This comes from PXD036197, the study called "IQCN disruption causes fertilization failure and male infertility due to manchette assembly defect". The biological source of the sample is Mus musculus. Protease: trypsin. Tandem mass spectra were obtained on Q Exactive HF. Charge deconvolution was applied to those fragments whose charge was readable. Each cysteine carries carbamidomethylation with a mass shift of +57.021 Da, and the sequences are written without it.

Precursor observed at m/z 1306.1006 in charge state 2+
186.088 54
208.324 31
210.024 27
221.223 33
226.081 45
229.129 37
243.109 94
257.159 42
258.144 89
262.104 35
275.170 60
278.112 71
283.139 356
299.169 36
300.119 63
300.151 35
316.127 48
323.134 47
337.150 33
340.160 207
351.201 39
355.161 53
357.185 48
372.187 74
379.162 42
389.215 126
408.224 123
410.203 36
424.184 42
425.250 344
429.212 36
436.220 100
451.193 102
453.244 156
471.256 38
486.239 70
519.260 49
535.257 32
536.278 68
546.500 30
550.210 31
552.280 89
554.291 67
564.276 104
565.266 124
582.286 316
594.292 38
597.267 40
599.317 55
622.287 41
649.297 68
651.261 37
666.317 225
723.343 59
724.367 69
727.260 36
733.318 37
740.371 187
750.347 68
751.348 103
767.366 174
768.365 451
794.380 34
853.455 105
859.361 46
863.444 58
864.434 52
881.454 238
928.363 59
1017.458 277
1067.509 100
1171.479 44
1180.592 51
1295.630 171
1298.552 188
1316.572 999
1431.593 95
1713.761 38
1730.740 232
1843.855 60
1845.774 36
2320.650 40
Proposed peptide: PGQGLEWIGEIDPSDSYTNYNQK (near certain, 99%)
Modifications: none
Calculated mass: 2610.1874 Da
Matched intensity: 77%
Cleavages seen: 15 of 22
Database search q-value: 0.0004
Measured neutral mass: 2610.187 Da
Fragment assignments:
1316.572 y11
768.365 b7
283.139 b3
425.250 a5
582.286 b6
1017.458 y8
881.454 b8
1730.740 y15
666.317 y5
340.160 b4
1298.552 y11-H2O
740.371 a7
767.366 y6
1295.630 b12
453.244 b5
389.215 y3
565.266 b6-NH3
853.455 a8
564.276 b6-H2O
1067.509 b10
436.220 b5-NH3
1431.593 y12
243.109 NQ internal
552.280 y4
258.144 y2-NH3
372.187 y3-NH3
278.112 NY internal
649.297 y5-NH3
750.347 b7-H2O
554.291 a6
300.119 DPS internal
275.170 y2
863.444 b8-H2O
186.088 GQ internal
1180.592 b11
316.127 EW internal
323.134 b4-NH3
379.162 YTN internal
257.159 y2-H2O
651.261 PSDSYT internal
299.169 QGL internal
429.212 LEW internal
550.210 PSDSY internal